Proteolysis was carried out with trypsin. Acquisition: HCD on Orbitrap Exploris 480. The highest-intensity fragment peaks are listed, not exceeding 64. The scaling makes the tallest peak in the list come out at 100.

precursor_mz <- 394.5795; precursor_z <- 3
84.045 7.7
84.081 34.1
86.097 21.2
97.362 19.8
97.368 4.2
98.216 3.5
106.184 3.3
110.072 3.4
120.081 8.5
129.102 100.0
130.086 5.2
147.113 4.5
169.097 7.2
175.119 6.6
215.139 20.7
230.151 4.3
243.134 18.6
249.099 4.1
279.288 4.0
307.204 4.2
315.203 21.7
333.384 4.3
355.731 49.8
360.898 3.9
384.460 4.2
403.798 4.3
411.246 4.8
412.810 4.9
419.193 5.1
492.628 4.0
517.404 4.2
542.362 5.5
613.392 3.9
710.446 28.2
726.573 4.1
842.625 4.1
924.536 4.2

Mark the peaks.
y1 (147.113); y3 (315.203); y5 (542.362); y6 (613.392); y6 2+ (307.204); y7 (710.446); y7 2+ (355.731); y10 3+ (360.898); b2 (230.151); y1-H2O (129.102); y1-NH3 (130.086); y8-H2O 2+ (411.246); Imm-E-H2O (84.045); Imm-K-NH3 (84.081); Imm-L/I (86.097)

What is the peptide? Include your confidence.
TKIEPAVKPAK - near certain, 99%